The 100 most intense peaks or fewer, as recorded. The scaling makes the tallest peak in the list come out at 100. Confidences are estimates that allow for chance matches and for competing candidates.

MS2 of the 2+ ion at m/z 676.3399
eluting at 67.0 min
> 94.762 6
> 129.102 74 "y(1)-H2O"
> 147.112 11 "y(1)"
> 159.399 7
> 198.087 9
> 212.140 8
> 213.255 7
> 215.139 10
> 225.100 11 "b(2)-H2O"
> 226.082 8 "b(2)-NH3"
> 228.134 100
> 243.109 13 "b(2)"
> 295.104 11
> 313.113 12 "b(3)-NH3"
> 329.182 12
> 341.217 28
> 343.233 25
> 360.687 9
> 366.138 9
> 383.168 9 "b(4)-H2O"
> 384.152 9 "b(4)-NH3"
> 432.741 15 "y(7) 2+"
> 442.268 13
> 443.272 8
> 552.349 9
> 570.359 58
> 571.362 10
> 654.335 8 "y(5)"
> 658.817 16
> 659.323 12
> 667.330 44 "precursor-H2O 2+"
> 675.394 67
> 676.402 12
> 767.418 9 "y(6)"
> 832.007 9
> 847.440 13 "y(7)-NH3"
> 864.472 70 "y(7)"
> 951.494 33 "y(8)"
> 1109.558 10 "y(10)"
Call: QNSASPIQNHQK
Assignment confidence: firm, 99%
Mods: none; Calculated monoisotopic mass: 1350.6640 Da; Error: +0.9 ppm; Intensity explained: 43%; Bond coverage: 6 of 11; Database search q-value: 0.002; Source protein: SH3b domain-containing protein (DD751_06340, A0A496H3D5); Location: 114-125; Order taken from the database: Q1-N2, S3-A4, Q8-Q11

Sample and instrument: Recorded for this sample: organism: Helicobacter pylori. The peptides result from digestion with trypsin.